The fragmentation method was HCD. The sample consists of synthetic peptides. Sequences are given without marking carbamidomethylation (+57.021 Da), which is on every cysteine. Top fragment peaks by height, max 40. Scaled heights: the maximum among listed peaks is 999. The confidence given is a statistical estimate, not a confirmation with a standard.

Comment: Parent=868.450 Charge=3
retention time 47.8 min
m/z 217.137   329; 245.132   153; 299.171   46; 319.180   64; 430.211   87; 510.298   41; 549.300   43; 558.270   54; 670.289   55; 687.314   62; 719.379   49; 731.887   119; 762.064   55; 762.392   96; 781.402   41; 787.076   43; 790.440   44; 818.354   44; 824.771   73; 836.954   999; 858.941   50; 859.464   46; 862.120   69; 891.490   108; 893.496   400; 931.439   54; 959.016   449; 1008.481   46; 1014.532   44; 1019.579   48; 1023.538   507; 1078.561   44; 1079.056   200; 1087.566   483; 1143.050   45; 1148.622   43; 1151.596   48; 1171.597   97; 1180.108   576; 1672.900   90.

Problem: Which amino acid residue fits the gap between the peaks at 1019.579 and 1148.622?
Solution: With a residue mass of 129.043, glutamate (E) matches the gap of 129.043.

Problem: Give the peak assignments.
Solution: 549.300 (y5), 790.440 (y7 +QL), 891.490 (y8 +T), 1019.579 (y9 +K), 510.298 (y9++), 1148.622 (y10 +E), 731.887 (y12++ +WQ), 1672.900 (y14 +PL), 836.954 (y14++), 893.496 (y15++ +L), 959.016 (y16++ +M), 1023.538 (y17++ +E), 1087.566 (y18++ +Q), 1151.596 (y19++ +Q), 1180.108 (y20++ +G), 787.076 (y20+++), 824.771 (y21+++ +L), 245.132 (b2 +ML), 430.211 (b4 +GQ), 558.270 (b5 +Q), 687.314 (b6 +E), 818.354 (b7 +M), 931.439 (b8 +L), 1171.597 (b20++), 1014.532 (y17-H2O++), 1078.561 (y18-H2O++), 1079.056 (y18-NH3++), 670.289 (b6-NH3), 217.137 (a2), 299.171 (internal-LGQ)

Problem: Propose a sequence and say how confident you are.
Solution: MLGQQEMLPLWQEKTQLSSLSR
Match probability: 0.99